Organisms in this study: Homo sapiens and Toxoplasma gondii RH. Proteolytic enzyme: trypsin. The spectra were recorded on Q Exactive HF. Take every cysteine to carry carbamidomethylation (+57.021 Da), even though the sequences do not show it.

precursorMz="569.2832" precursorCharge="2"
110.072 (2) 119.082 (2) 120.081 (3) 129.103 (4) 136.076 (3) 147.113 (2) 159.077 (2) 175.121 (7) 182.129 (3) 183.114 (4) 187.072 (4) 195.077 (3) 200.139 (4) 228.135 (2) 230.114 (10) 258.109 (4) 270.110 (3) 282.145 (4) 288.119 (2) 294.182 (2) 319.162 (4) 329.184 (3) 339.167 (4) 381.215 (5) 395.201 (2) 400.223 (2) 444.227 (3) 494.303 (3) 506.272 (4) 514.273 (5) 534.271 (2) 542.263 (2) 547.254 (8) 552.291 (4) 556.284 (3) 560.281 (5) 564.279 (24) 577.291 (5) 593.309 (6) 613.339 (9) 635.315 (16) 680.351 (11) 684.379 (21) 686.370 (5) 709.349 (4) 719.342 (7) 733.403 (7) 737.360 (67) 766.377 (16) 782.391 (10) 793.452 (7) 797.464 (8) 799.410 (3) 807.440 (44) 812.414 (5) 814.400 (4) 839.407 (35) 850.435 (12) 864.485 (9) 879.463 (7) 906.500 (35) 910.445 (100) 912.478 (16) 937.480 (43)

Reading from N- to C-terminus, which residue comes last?
Arginine, written R.

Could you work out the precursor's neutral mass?
1136.552 Da, from (m/z − 1.00728) × 2.

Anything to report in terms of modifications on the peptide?
No modifications to list.

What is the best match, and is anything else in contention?
1) AESLGSSPFSR	99%

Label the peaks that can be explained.
  120.081 F immonium
  175.121 y1
  270.110 b3-H2O
  288.119 b3
  506.272 y4
  560.281 precursor-H2O(2+)
  593.309 y5
  719.342 y7-H2O
  737.360 y7
  850.435 y8
  937.480 y9

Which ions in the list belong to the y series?
y1, y4, y5, y7, y8 and y9.

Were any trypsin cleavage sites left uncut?
Count: 0.

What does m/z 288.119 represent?
That peak, m/z 288.119, is b3: the first 3 residues (AES), charge 1+.